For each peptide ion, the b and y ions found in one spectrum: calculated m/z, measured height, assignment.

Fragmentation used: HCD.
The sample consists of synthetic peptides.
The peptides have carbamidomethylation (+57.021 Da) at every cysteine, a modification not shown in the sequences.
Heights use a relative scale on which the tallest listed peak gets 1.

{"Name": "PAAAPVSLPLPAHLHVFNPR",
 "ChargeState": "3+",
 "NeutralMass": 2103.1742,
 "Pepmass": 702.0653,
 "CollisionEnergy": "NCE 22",
 "peakList": [[169.097, 0.11, "b2"], [175.119, 0.01, "y1"], [240.134, 0.30, "b3"], [272.172, 0.01, "y2"], [311.171, 0.81, "b4"], [386.215, 0.01, "y3"], [408.224, 0.03, "b5"], [507.293, 0.04, "b6"], [510.280, 0.01, "y8++"], [533.283, 0.02, "y4"], [594.325, 0.08, "b7"], [594.325, 0.08, "y10++"], [611.851, 0.02, "b13++"], [632.352, 0.01, "y5"], [668.393, 0.04, "b14++"], [699.394, 0.27, "y12++"], [707.409, 0.06, "b8"], [736.922, 0.01, "b15++"], [755.936, 0.05, "y13++"], [769.410, 0.04, "y6"], [786.456, 0.01, "b16++"], [799.452, 0.11, "y14++"], [848.986, 0.04, "y15++"], [882.494, 0.01, "y7"], [897.512, 1.00, "y16++"], [917.545, 0.02, "b10"], [933.031, 0.08, "y17++"], [968.549, 0.11, "y18++"], [1004.068, 0.02, "y19++"], [1187.643, 0.01, "y10"], [1397.780, 0.01, "y12"]]}

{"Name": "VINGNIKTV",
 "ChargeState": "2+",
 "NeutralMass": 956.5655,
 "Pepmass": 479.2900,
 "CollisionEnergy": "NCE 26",
 "peakList": [[118.086, 0.04, "y1"], [213.160, 0.35, "b2"], [219.134, 0.10, "y2"], [327.203, 0.05, "b3"], [347.229, 0.13, "y3"], [373.214, 0.03, "y7++"], [384.224, 0.01, "b4"], [420.751, 0.03, "b8++"], [429.756, 0.05, "y8++"], [460.313, 0.03, "y4"], [498.267, 0.02, "b5"], [574.356, 0.03, "y5"], [611.351, 0.04, "b6"], [631.377, 0.15, "y6"], [739.446, 0.01, "b7"], [745.420, 1.00, "y7"], [840.494, 0.04, "b8"], [858.504, 0.12, "y8"]]}

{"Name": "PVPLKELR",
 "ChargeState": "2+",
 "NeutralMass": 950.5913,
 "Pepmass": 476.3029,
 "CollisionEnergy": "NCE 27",
 "peakList": [[175.119, 0.22, "y1"], [197.128, 0.23, "b2"], [288.203, 0.05, "y2"], [329.716, 0.01, "y5++"], [378.242, 1.00, "y6++"], [417.246, 0.02, "y3"], [427.777, 0.06, "y7++"], [545.341, 0.09, "y4"], [658.425, 0.04, "y5"], [755.477, 0.72, "y6"]]}

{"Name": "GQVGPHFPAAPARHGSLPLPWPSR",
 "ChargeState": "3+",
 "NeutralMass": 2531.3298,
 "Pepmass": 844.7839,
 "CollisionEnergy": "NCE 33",
 "peakList": [[175.119, 0.13, "y1"], [186.087, 0.17, "b2"], [342.177, 0.08, "b4"], [576.289, 0.10, "b6"], [642.336, 0.09, "y5"], [723.357, 0.07, "b7"], [785.934, 0.05, "y14++"], [821.452, 0.05, "y15++"], [852.473, 0.05, "y7"], [856.971, 0.05, "y16++"], [905.497, 1.00, "y17++"], [962.484, 0.04, "b10"], [979.031, 0.27, "y18++"], [1047.561, 0.07, "y19++"], [1096.087, 0.09, "y20++"], [1109.610, 0.04, "y10"], [1124.598, 0.17, "y21++"], [1174.132, 0.03, "y22++"], [1246.669, 0.06, "y11"]]}

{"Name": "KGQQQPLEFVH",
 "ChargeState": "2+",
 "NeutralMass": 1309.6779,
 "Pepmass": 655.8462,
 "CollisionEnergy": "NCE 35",
 "peakList": [[156.077, 1.00, "y1"], [186.124, 0.02, "b2"], [255.145, 0.16, "y2"], [285.653, 0.02, "b5++"], [314.182, 0.05, "b3"], [334.180, 0.03, "b6++"], [371.200, 0.01, "y6++"], [390.722, 0.01, "b7++"], [402.214, 0.07, "y3"], [455.243, 0.01, "b8++"], [528.777, 0.01, "b9++"], [531.256, 0.03, "y4"], [570.299, 0.12, "b5"], [644.340, 0.01, "y5"], [667.352, 0.01, "b6"], [741.393, 0.10, "y6"], [780.436, 0.04, "b7"], [869.452, 0.01, "y7"], [909.479, 0.11, "b8"], [997.510, 0.01, "y8"], [1056.547, 0.09, "b9"], [1155.616, 0.07, "b10"], [1182.590, 0.02, "y10"]]}

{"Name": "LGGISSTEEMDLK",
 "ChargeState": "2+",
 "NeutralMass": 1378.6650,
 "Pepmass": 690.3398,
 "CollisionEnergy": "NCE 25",
 "peakList": [[147.113, 0.04, "y1"], [171.113, 0.08, "b2"], [228.134, 0.24, "b3"], [260.197, 0.10, "y2"], [341.218, 0.17, "b4"], [375.224, 0.05, "y3"], [428.250, 0.05, "b5"], [506.264, 0.04, "y4"], [515.282, 0.02, "b6"], [520.234, 0.02, "y9++"], [576.776, 0.02, "y10++"], [605.287, 0.04, "y11++"], [616.330, 0.01, "b7"], [633.798, 0.04, "y12++"], [635.307, 0.06, "y5"], [745.373, 0.01, "b8"], [764.349, 0.08, "y6"], [865.397, 0.15, "y7"], [874.415, 0.01, "b9"], [952.429, 0.30, "y8"], [1005.456, 0.01, "b10"], [1039.461, 1.00, "y9"], [1120.483, 0.05, "b11"], [1152.545, 0.04, "y10"], [1209.567, 0.08, "y11"], [1233.567, 0.01, "b12"], [1266.588, 0.13, "y12"]]}

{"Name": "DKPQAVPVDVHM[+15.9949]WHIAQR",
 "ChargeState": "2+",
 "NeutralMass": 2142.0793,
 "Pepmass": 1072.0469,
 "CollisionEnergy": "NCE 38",
 "peakList": [[175.119, 1.00, "y1"], [244.129, 0.36, "b2"], [303.178, 0.16, "y2"], [374.215, 0.69, "y3"], [487.299, 0.44, "y4"], [540.278, 0.35, "b5"], [624.358, 0.63, "y5"], [639.346, 0.42, "b6"], [752.878, 0.15, "y12++"], [810.437, 0.87, "y6"], [1014.533, 0.21, "y17++"], [1094.531, 0.17, "y8"], [1193.600, 0.21, "y9"], [1504.748, 0.24, "y12"]]}

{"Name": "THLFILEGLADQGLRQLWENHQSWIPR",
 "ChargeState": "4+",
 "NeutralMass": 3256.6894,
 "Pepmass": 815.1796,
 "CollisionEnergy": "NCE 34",
 "peakList": [[175.119, 0.16, "y1"], [239.114, 1.00, "b2"], [272.172, 0.20, "y2"], [352.198, 0.63, "b3"], [385.256, 0.06, "y3"], [462.246, 0.09, "y7++"], [499.266, 0.20, "b4"], [571.335, 0.06, "y4"], [612.350, 0.13, "b5"], [658.367, 0.24, "y5"], [676.828, 0.05, "y10++"], [683.357, 0.07, "y16+++"], [725.434, 0.09, "b6"], [786.426, 0.14, "y6"], [802.081, 0.08, "y20+++"], [845.095, 0.09, "y21+++"], [875.450, 0.08, "y13++"], [882.789, 0.17, "y22+++"], [911.499, 0.05, "b8"], [920.484, 0.12, "y23+++"], [923.485, 0.13, "y7"], [958.488, 0.05, "b24+++"], [960.503, 0.09, "y15++"], [969.507, 0.06, "y24+++"], [1024.532, 0.19, "y16++"], [1037.528, 0.08, "y8"], [1082.046, 0.07, "y17++"], [1117.564, 0.19, "y18++"], [1202.617, 0.21, "y20++"], [1267.138, 0.15, "y21++"], [1323.680, 0.16, "y22++"]]}

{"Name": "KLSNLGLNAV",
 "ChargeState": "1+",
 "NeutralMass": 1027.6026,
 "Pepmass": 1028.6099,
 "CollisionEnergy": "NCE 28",
 "peakList": [[556.345, 0.44, "b5"], [613.367, 0.25, "b6"], [726.451, 1.00, "b7"], [787.431, 0.18, "y8"], [840.494, 0.47, "b8"], [911.531, 0.79, "b9"]]}

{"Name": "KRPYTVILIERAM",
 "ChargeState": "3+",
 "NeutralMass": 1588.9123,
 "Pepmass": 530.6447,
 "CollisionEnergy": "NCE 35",
 "peakList": [[150.058, 0.19, "y1"], [221.095, 0.03, "y2"], [273.163, 0.01, "b4++"], [285.203, 0.08, "b2"], [310.165, 0.05, "y5++"], [323.687, 0.08, "b5++"], [366.707, 0.03, "y6++"], [373.221, 0.27, "b6++"], [377.197, 0.14, "y3"], [382.256, 0.01, "b3"], [423.249, 0.01, "y7++"], [429.763, 0.18, "b7++"], [486.305, 0.06, "b8++"], [506.239, 0.55, "y4"], [545.319, 0.05, "b4"], [619.323, 1.00, "y5"], [646.367, 0.12, "b5"], [685.419, 0.03, "b11++"], [731.416, 0.02, "y12++"], [732.407, 0.89, "y6"], [745.436, 0.47, "b6"], [845.491, 0.25, "y7"], [858.520, 0.22, "b7"], [971.604, 0.05, "b8"]]}

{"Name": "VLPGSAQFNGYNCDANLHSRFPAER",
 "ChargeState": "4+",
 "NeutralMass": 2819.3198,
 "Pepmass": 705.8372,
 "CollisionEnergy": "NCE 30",
 "peakList": [[175.119, 0.16, "y1"], [213.160, 0.39, "b2"], [259.145, 0.01, "y6+++"], [310.213, 0.01, "b3"], [333.842, 0.02, "y8+++"], [388.214, 0.01, "y6++"], [409.551, 0.01, "y10+++"], [431.730, 0.07, "y7++"], [433.230, 0.05, "y11+++"], [471.573, 0.01, "y12+++"], [472.251, 0.06, "y4"], [500.260, 0.13, "y8++"], [524.916, 0.12, "y13+++"], [556.802, 0.12, "y9++"], [562.930, 0.13, "y14+++"], [613.823, 0.19, "y10++"], [617.285, 0.07, "y15+++"], [619.320, 0.04, "y5"], [636.292, 0.06, "y16+++"], [649.342, 0.68, "y11++"], [674.306, 0.06, "y17+++"], [706.855, 0.66, "y12++"], [723.329, 0.03, "y18+++"], [786.870, 0.64, "y13++"], [800.430, 0.01, "b8"], [843.892, 1.00, "y14++"], [870.063, 0.69, "y23+++"], [925.424, 0.15, "y15++"], [953.934, 0.29, "y16++"], [971.495, 0.02, "b10"], [1010.956, 0.18, "y17++"], [1084.490, 0.17, "y18++"], [1148.519, 0.05, "y19++"], [1184.038, 0.02, "y20++"], [1227.554, 0.03, "y21++"], [1256.065, 0.04, "y22++"]]}